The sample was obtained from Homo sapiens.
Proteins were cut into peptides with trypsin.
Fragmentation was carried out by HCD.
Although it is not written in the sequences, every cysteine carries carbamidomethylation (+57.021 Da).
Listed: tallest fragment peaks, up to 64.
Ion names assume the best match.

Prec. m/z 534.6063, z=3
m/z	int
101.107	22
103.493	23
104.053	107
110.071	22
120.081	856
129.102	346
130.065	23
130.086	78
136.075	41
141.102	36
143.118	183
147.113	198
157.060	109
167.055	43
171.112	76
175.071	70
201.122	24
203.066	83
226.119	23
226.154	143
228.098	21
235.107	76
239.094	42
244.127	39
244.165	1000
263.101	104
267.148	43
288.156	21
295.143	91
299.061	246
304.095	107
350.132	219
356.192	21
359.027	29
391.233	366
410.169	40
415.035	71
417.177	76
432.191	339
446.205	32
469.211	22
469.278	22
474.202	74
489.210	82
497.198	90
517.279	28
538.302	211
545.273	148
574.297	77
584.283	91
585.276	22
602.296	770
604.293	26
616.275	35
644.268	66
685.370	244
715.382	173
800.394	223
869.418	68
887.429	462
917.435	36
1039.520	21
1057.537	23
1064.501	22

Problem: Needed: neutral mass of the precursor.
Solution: 1600.797 Da, the result of (m/z minus 1.00728) times 3.

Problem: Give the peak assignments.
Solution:
101.107,a1
104.053,imm(M)
120.081,imm(F)
129.102,y1-H2O
130.086,y1-NH3
143.118,internal IG-CO
147.113,y1
171.112,internal IG
175.071,internal SD-CO
201.122,internal LS
203.066,internal SD
226.119,b2-H2O
226.154,y2-H2O
235.107,internal DF-CO
244.127,b2
244.165,y2
263.101,internal DF
267.148,internal FF-CO
295.143,internal FF
304.095,internal N(+0.98)GM
350.132,internal SDF
391.233,y3
410.169,internal DFF
417.177,internal N(+0.98)GMI
432.191,b4
517.279,a5
538.302,y4
545.273,b5
574.297,a6
584.283,b6-H2O
602.296,b6
685.370,y5
715.382,b7
800.394,y6
869.418,y7-H2O
887.429,y7
917.435,b9
1039.520,y9-H2O
1057.537,y9
1064.501,b10

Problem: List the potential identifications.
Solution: KN(+0.98)GMIGLSDFFFPK, 99%